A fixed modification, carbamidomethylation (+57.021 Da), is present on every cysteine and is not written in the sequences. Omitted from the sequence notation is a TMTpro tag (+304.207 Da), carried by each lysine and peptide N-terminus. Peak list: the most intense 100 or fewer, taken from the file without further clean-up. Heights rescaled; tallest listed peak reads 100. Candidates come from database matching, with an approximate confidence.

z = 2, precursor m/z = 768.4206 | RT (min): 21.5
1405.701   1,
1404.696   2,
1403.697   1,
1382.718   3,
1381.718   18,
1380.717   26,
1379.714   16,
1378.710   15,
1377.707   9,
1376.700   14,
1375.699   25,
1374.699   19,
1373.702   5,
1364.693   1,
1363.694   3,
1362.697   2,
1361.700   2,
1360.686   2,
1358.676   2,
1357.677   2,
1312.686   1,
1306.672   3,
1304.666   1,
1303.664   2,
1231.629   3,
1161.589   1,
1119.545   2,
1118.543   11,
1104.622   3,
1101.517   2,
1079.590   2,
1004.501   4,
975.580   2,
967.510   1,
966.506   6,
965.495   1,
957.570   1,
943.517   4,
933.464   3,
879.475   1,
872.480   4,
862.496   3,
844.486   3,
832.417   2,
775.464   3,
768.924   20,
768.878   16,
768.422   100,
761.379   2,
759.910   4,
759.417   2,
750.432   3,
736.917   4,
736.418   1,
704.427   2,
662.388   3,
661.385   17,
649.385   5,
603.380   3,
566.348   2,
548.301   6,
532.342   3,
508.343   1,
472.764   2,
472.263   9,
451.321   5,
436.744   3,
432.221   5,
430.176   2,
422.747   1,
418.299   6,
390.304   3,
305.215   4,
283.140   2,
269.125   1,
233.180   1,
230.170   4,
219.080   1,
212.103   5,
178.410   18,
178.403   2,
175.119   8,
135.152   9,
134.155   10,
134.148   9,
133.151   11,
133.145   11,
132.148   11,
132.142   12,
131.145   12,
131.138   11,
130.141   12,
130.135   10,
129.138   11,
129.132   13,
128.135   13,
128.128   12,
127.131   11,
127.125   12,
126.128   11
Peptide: LNATASLEQER
Assignment confidence: 99%
Next best: none found
Mass error: -0.6 ppm | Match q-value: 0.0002 | Taxon: Homo sapiens | Observed mass: 1534.827 Da | Order taken from the database: Q9-E10
Peak identities: 126.128 reporter; 127.125 reporter; 127.131 reporter; 128.128 reporter; 128.135 reporter; 129.132 reporter; 129.138 reporter; 130.135 reporter; 130.141 reporter; 131.138 reporter; 131.145 reporter; 132.142 reporter; 132.148 reporter; 133.145 reporter; 133.151 reporter; 134.148 reporter; 134.155 reporter; 135.152 reporter; 175.119 y1; 305.215 intact tag; 390.304 a1; 418.299 b1; 432.221 y3; 532.342 b2; 603.380 b3; 704.427 b4; 759.417 precursor-H2O²⁺; 759.910 precursor-NH3²⁺; 761.379 y6; 768.422 precursor²⁺; 768.924 precursor²⁺ iso1; 775.464 b5; 832.417 y7; 844.486 b6-H2O; 862.496 b6; 933.464 y8; 957.570 b7-H2O; 975.580 b7; 1004.501 y9; 1101.517 y10-NH3; 1104.622 b8; 1118.543 y10; 1119.545 y10 iso1

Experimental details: The origin of the sample is Homo sapiens. Recorded for this sample: strain: HCT116; material: cell lysate; extract: soluble fraction after 48-58 °C heat gradient; multiplexed treatments: water control, O-acetyl-ADP-ribose, ADP-ribose, nicotinamide, NAD, AMP (1 mM each). The enzyme used for digestion was trypsin. Mass spectrometer: Orbitrap Fusion Lumos. Fragmentation method: HCD.